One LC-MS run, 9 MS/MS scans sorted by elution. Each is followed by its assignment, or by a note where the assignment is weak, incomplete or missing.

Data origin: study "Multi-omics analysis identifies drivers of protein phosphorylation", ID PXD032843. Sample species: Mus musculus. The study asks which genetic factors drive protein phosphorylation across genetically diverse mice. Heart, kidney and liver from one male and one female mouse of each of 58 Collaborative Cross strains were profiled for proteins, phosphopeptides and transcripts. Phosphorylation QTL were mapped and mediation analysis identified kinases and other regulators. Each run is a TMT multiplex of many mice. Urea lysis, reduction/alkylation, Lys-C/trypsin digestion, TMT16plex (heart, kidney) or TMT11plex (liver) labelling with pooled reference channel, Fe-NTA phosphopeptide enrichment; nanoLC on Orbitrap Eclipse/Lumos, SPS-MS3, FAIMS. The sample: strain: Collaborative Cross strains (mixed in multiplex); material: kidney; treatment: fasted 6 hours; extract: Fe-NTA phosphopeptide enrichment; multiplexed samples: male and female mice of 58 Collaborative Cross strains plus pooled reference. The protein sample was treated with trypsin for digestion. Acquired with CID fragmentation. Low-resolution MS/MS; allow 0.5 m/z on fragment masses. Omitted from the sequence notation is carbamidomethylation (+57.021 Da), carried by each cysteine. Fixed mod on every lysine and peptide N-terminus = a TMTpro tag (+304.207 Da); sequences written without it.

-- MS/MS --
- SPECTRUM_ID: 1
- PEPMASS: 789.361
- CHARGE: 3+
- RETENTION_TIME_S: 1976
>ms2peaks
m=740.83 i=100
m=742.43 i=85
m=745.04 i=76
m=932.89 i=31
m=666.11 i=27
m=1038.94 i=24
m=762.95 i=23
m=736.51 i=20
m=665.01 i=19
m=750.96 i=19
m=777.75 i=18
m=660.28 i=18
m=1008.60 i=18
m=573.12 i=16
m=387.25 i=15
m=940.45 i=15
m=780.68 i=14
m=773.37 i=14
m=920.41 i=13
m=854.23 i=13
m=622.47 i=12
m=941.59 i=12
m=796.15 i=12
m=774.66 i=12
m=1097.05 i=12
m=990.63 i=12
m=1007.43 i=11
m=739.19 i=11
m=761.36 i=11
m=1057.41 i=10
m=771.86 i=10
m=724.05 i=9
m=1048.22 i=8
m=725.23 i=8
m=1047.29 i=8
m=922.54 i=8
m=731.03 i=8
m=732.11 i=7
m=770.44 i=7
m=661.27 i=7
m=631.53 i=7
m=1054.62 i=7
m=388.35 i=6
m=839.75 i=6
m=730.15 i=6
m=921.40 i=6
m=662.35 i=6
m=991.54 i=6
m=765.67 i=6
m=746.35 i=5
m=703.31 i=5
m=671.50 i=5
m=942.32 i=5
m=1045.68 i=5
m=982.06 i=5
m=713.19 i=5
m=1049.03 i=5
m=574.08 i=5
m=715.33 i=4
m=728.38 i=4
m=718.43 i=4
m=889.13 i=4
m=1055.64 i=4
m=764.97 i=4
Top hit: ASYSGTS[+79.9663]PSHSFISGEPDR (medium, 70%); alternatively ASYSGT[+79.9663]SPSHSFISGEPDR (very low, 10%); alternatively ASYSGTSPS[+79.9663]HSFISGEPDR (very low, 10%)
These differ only in where the modification sits.
Peak assignments for the leading candidate:
m/z 742.43: a5+
m/z 1038.94: b17++
m/z 665.01: y12++
m/z 660.28: y6+
m/z 573.12: y5+ or y10++
m/z 387.25: y3+
m/z 940.45: b7-H3PO4+
m/z 773.37: y7+
m/z 920.41: y8+
m/z 990.63: b16++
m/z 1007.43: y9+
m/z 724.05: b11++
m/z 770.44: b5+
m/z 661.27: y6+ 13C
m/z 631.53: b10-H3PO4++
m/z 921.40: y8+ 13C

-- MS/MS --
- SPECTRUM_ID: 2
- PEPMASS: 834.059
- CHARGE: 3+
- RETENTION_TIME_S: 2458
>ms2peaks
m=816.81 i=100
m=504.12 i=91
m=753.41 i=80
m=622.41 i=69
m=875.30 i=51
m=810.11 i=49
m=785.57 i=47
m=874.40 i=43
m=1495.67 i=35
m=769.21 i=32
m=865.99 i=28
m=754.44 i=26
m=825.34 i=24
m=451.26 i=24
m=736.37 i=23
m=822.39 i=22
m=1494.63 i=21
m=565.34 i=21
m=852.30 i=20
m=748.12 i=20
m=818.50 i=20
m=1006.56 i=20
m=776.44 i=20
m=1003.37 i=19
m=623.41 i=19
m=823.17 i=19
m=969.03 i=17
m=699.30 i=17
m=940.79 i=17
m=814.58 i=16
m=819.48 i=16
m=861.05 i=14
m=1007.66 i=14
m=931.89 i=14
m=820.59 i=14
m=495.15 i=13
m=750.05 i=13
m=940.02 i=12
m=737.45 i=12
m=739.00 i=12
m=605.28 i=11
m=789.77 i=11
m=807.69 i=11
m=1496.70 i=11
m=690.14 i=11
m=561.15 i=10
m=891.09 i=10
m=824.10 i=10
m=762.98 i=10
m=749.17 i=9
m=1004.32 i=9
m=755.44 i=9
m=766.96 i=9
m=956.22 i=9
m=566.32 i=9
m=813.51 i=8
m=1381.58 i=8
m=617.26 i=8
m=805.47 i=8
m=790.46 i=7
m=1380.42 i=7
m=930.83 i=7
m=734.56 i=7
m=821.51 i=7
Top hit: SDS[+79.9663]SLETM[+15.9949]ENPGVMGNK (low, 45%); alternatively SDSS[+79.9663]LETM[+15.9949]ENPGVMGNK (low, 40%); alternatively S[+79.9663]DSSLETM[+15.9949]ENPGVMGNK (very low, 10%)
These differ only in where the modification sits.
Peak assignments for the leading candidate:
m/z 753.41: y4+
m/z 622.41: y3+
m/z 874.40: b5+ or b13++
m/z 754.44: y4+ 13C
m/z 825.34: b13-H3PO4++ or b12++
m/z 451.26: y1+
m/z 736.37: y4-NH3+
m/z 1494.63: b10+
m/z 565.34: y2+
m/z 748.12: b10++
m/z 1006.56: y7+
m/z 776.44: b5-H3PO4+
m/z 1003.37: b6+
m/z 623.41: y3+ 13C
m/z 699.30: y10++ or b10-H3PO4++
m/z 1007.66: y7+ 13C
m/z 940.02: b14++
m/z 737.45: y4-NH3+ 13C
m/z 739.00: b10-H2O++
m/z 891.09: b14-H3PO4++
m/z 1004.32: b6+ 13C
m/z 566.32: y2+ 13C
m/z 1380.42: b9+
m/z 930.83: b14-H2O++

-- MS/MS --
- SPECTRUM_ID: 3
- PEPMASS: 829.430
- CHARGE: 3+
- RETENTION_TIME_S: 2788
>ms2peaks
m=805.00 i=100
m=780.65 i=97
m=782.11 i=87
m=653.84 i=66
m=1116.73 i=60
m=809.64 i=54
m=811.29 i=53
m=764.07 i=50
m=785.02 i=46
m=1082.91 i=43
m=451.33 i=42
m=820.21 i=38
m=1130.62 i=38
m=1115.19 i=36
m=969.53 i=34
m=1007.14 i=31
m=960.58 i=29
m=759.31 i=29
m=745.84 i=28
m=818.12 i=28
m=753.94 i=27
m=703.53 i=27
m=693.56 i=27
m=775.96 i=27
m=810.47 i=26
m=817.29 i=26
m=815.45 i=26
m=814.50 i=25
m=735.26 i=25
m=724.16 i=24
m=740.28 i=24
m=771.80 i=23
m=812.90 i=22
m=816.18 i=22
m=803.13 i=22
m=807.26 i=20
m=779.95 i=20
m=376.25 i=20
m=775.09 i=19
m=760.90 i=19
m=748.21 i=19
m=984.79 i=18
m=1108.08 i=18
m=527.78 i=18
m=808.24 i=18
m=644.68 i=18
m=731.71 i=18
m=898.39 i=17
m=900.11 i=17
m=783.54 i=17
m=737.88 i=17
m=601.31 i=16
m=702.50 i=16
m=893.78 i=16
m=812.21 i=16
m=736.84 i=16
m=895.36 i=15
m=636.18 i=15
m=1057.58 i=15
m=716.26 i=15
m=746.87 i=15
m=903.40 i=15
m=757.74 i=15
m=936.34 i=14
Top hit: APVGSVVSVPS[+79.9663]HSSASSDK (low, 55%); alternatively APVGSVVSVPSHS[+79.9663]SASSDK (very low, 25%); alternatively APVGSVVS[+79.9663]VPSHSSASSDK (very low, 10%)
These differ only in where the modification sits.
Peak assignments for the leading candidate:
m/z 811.29: y5+
m/z 451.33: y1+
m/z 969.53: b18-H3PO4++
m/z 1007.14: y18-H3PO4++ or y17++
m/z 815.45: b6+
m/z 740.28: y4+
m/z 376.25: b1+
m/z 898.39: y6+
m/z 702.50: b12-H3PO4++
m/z 812.21: y5+ 13C
m/z 716.26: b5+

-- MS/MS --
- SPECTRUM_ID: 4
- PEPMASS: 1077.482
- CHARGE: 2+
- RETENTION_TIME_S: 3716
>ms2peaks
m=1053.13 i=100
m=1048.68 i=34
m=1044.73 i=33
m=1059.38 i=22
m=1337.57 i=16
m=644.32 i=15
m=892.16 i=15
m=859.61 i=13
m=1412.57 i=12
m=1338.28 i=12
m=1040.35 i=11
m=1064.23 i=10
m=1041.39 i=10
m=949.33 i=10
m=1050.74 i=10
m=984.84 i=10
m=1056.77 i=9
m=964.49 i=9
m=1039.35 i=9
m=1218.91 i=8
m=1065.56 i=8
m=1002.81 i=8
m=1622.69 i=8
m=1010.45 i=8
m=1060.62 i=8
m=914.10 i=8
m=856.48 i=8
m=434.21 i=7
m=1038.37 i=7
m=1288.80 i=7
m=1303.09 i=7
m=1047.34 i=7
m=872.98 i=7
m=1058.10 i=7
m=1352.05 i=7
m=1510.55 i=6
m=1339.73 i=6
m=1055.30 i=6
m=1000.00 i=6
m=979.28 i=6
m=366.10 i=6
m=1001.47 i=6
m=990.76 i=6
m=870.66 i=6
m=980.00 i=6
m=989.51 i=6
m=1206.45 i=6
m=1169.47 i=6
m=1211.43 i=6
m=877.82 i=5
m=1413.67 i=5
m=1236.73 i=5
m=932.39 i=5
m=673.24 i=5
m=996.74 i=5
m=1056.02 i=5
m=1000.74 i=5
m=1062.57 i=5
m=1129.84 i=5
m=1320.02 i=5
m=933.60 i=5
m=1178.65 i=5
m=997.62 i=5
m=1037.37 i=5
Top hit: EPLPPFENQDMHSAS[+79.9663]A (medium, 70%); alternatively EPLPPFENQDMHS[+79.9663]ASA (very low, 15%)
These differ only in where the modification sits.
Peak assignments for the leading candidate:
m/z 644.32: b3+
m/z 1412.57: y13-H3PO4+
m/z 1040.35: y9+
m/z 1622.69: y15-H3PO4+
m/z 434.21: b1+
m/z 1510.55: y13+
m/z 1339.73: b9-NH3+
m/z 1169.47: y10+

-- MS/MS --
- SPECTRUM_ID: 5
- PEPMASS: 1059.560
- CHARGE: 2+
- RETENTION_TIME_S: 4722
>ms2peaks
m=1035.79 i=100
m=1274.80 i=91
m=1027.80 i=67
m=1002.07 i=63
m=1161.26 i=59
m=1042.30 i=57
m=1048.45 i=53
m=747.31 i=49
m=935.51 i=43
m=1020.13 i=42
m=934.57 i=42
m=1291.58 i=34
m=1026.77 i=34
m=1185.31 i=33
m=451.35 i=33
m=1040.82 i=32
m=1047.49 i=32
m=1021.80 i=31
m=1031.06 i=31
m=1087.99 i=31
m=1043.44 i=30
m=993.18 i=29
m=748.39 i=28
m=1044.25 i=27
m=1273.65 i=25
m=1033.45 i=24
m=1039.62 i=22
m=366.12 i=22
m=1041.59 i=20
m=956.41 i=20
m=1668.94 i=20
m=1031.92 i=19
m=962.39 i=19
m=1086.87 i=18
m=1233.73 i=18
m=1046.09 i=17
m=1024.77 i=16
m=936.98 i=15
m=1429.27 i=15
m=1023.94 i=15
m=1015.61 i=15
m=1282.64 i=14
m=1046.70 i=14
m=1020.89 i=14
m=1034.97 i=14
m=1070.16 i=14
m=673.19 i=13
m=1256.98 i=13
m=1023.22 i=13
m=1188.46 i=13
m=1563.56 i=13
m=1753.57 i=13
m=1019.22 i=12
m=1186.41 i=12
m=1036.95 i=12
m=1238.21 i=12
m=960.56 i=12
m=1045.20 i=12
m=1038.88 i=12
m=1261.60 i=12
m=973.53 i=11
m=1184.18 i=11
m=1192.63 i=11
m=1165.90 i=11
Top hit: QGTSS[+79.9663]PELPTWVK (low, 50%); alternatively QGTS[+79.9663]SPELPTWVK (very low, 30%); alternatively QGT[+79.9663]SSPELPTWVK (very low, 10%)
These differ only in where the modification sits.
Peak assignments for the leading candidate:
m/z 747.31: b5-H3PO4+
m/z 934.57: y5+
m/z 451.35: y1+
m/z 1047.49: y6+
m/z 748.39: b5-H3PO4+ 13C
m/z 1273.65: y8+
m/z 973.53: b7-H3PO4+

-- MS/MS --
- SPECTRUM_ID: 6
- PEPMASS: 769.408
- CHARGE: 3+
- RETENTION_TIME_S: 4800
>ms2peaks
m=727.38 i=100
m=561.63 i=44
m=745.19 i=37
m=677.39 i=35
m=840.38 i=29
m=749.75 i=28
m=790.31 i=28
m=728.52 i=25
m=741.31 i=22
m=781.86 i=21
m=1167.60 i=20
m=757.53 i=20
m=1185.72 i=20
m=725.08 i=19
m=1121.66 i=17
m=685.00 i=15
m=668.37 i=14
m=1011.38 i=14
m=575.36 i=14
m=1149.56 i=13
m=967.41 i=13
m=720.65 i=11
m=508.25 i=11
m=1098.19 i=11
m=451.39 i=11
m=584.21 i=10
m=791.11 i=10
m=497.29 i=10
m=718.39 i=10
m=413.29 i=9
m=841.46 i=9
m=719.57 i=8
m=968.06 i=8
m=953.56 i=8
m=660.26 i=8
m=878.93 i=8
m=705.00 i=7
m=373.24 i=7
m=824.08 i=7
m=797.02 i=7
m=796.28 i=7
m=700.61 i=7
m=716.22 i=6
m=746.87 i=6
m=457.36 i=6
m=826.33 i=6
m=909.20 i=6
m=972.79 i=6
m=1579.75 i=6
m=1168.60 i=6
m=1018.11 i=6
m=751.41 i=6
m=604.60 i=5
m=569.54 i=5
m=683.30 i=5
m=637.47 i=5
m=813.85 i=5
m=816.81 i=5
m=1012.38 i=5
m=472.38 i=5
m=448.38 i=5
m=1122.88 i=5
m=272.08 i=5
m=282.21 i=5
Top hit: LNS[+79.9663]PTNSSPALLPSAVTPR (fairly high, 85%); alternatively LNSPT[+79.9663]NSSPALLPSAVTPR (very low, 10%)
These differ only in where the modification sits.
PTMs: phosphorylation on S3; Intensity explained: 59%; Cleavages seen: 9 of 18
Peak assignments for the leading candidate:
m/z 727.38: y7+
m/z 561.63: y11++
m/z 677.39: b10++
m/z 840.38: y8+
m/z 790.31: b12++ or b13-H3PO4++
m/z 728.52: y7+ 13C
m/z 741.31: b12-H3PO4++
m/z 781.86: b12-H2O++ or b12-NH3++
m/z 1167.60: b8-H2O+
m/z 1185.72: b8+
m/z 725.08: b11-H2O++
m/z 1121.66: y11+
m/z 685.00: b11-H3PO4++
m/z 668.37: b10-H2O++
m/z 1011.38: b6+
m/z 967.41: b16++
m/z 841.46: y8+ 13C
m/z 953.56: y9+
m/z 878.93: y17-H2O++
m/z 373.24: y3+
m/z 796.28: b4+
m/z 746.87: y15-H2O++
m/z 1579.75: b12+
m/z 1168.60: b8-H2O+ 13C
m/z 1012.38: b6+ 13C
m/z 472.38: y4+
m/z 272.08: y2+

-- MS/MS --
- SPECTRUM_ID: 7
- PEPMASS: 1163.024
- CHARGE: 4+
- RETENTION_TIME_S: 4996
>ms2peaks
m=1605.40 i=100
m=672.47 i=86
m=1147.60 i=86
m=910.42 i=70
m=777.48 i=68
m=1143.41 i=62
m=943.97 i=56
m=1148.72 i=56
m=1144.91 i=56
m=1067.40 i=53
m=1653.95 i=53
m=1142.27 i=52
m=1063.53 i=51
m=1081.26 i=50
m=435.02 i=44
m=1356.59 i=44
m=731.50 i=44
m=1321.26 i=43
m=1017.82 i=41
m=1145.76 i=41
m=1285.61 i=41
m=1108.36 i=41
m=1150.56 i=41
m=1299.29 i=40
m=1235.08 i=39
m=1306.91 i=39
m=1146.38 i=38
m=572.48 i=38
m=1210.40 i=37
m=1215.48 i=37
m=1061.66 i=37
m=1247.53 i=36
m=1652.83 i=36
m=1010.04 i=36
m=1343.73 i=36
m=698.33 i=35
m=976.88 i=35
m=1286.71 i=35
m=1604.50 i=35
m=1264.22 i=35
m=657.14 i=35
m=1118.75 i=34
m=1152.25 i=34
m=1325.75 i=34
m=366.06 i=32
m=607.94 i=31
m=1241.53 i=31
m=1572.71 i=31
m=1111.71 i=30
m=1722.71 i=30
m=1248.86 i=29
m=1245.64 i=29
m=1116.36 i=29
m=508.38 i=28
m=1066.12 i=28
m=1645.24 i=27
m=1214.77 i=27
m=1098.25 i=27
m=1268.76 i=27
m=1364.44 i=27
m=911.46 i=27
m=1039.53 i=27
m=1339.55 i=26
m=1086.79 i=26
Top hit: SLPEHFQAEPYGLEDDTRS[+79.9663]LAADDEGGPDLEPDYSTATR (low, 60%); alternatively SLPEHFQAEPYGLEDDT[+79.9663]RSLAADDEGGPDLEPDYSTATR (very low, 30%)
These differ only in where the modification sits.
Peak assignments for the leading candidate:
m/z 1605.40: y29++
m/z 672.47: b9++
m/z 910.42: y8+
m/z 1143.41: b7+
m/z 1653.95: y30++
m/z 435.02: b5++
m/z 731.50: b4+
m/z 572.48: b7++
m/z 1247.53: b31+++
m/z 1343.73: b9+
m/z 698.33: y6+
m/z 607.94: b8++
m/z 1722.71: y16+
m/z 508.38: b6++
m/z 1214.77: b8+
m/z 1364.44: y12+
m/z 911.46: y8+ 13C
m/z 1039.53: y9+

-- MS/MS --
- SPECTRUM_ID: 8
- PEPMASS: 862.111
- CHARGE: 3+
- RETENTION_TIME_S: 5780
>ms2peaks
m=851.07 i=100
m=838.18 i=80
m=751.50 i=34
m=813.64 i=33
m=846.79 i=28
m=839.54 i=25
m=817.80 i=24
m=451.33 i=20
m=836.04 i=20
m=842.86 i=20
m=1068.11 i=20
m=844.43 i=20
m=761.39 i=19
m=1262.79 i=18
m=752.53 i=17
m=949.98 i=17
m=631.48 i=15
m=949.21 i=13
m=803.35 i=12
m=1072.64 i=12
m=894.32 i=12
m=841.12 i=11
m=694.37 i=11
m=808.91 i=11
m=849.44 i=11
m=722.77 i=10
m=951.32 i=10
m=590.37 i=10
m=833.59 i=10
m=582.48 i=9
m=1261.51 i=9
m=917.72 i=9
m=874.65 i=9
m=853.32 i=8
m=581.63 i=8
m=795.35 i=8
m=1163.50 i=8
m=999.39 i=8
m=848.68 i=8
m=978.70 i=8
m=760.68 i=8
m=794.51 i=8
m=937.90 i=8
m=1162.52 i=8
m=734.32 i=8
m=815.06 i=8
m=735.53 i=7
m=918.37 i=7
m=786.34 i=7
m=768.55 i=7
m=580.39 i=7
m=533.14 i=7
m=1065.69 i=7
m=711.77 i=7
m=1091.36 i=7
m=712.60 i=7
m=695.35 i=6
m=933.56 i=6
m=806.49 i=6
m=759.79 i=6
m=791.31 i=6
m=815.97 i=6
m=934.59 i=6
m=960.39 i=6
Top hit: GGSFS[+79.9663]GTLAVSDGLLSGNEK (low, 50%); alternatively GGS[+79.9663]FSGTLAVSDGLLSGNEK (low, 45%); alternatively GGSFSGT[+79.9663]LAVSDGLLSGNEK (very low, 5%)
These differ only in where the modification sits.
Peak assignments for the leading candidate:
m/z 838.18: y5+
m/z 751.50: y4+
m/z 817.80: b14++
m/z 451.33: y1+
m/z 752.53: y4+ 13C
m/z 631.48: b10++
m/z 694.37: y3+
m/z 951.32: y6+
m/z 582.48: b10-H3PO4++
m/z 1261.51: b10+
m/z 917.72: b16++ or y16-H3PO4++
m/z 1162.52: b9+
m/z 734.32: y4-NH3+
m/z 768.55: b14-H3PO4++
m/z 580.39: y2+
m/z 1091.36: b8+
m/z 695.35: y3+ 13C
m/z 933.56: y6-H2O+
m/z 960.39: b7-H2O+

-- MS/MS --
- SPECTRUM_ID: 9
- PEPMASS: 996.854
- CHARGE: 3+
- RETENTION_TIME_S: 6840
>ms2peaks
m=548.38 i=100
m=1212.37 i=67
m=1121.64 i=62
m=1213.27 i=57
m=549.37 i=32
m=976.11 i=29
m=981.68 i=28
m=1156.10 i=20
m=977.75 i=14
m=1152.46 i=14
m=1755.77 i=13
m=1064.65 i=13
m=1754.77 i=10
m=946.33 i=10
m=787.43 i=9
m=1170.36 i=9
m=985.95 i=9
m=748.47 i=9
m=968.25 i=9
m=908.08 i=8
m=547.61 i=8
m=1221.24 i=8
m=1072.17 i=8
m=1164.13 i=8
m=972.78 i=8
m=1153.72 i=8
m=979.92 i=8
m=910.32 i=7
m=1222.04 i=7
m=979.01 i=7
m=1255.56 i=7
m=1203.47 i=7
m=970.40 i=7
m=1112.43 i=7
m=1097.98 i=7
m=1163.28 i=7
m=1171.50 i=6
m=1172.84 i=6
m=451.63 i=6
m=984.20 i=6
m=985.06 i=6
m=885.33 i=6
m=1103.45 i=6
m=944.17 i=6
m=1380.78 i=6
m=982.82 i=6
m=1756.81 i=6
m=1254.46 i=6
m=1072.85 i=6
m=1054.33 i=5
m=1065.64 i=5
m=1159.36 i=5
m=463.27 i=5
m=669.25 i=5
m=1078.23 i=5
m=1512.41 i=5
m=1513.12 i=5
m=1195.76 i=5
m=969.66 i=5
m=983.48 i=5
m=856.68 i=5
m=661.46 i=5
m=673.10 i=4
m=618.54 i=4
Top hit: SAPSS[+79.9663]APSTPLSTDAPEFLSIPK (low, 45%); alternatively SAPS[+79.9663]SAPSTPLSTDAPEFLSIPK (low, 40%); alternatively SAPSSAPST[+79.9663]PLSTDAPEFLSIPK (very low, 5%)
These differ only in where the modification sits.
Peak assignments for the leading candidate:
m/z 548.38: y2+
m/z 1212.37: b21-H2O++
m/z 549.37: y2+ 13C
m/z 1152.46: b9-H2O+
m/z 1755.77: b15+ 13C
m/z 1064.65: b18++
m/z 1754.77: b15+
m/z 787.43: b6-H3PO4+
m/z 1170.36: b9+
m/z 748.47: y4+
m/z 1221.24: b21++
m/z 1072.17: b19-H3PO4++
m/z 910.32: y14++
m/z 885.33: b6+
m/z 1380.78: b11+
m/z 463.27: b2+
m/z 661.46: y3+